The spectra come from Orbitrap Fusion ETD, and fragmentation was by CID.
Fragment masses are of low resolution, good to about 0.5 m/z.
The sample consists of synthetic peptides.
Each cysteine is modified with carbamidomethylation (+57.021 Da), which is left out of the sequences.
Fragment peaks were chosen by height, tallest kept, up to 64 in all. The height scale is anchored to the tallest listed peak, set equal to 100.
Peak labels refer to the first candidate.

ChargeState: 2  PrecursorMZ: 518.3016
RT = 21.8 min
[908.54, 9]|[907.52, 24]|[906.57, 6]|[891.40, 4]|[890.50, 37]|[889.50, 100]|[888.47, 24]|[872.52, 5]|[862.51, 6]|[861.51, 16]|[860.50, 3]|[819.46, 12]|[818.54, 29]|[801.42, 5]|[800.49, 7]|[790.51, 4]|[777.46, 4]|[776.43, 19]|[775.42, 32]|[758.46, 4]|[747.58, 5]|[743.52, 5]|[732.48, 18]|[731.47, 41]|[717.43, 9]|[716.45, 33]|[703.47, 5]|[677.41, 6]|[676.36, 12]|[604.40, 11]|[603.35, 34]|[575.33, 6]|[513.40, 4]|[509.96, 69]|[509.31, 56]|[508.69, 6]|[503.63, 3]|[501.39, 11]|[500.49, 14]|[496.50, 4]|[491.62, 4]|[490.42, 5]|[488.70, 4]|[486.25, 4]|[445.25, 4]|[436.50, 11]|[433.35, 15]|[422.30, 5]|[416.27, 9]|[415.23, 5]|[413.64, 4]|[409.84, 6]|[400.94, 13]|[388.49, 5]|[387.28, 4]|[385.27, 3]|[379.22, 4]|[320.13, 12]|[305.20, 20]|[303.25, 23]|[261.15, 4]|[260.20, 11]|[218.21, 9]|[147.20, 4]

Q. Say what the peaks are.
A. y_1 at 147.20; y_2 at 218.21; b_2-NH3 at 303.25; y_3 at 305.20; b_2 at 320.13; b_3-NH3 or y_4-NH3 at 416.27; b_3 or y_4 at 433.35; b_4 at 490.42; p-H2O^2 at 509.31; y_6 at 603.35; y_6 iso1 at 604.40; a_6 at 703.47; y_7 at 716.45; y_7 iso1 at 717.43; b_6 at 731.47; b_6 iso1 at 732.48; a_7 at 790.51; b_7-H2O at 800.49; b_7 at 818.54; b_7 iso1 at 819.46; a_8 at 861.51; b_8 at 889.50; b_8 iso1 at 890.50

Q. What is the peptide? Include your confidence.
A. YRIGIQSAK
Conf.: 0.99

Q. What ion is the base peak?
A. That's b_8 at m/z 889.50, in other words the first 8 residues (YRIGIQSA), charge 1+.

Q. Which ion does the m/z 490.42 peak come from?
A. m/z 490.42, ion b_4, the first 4 residues (YRIG), charge 1+.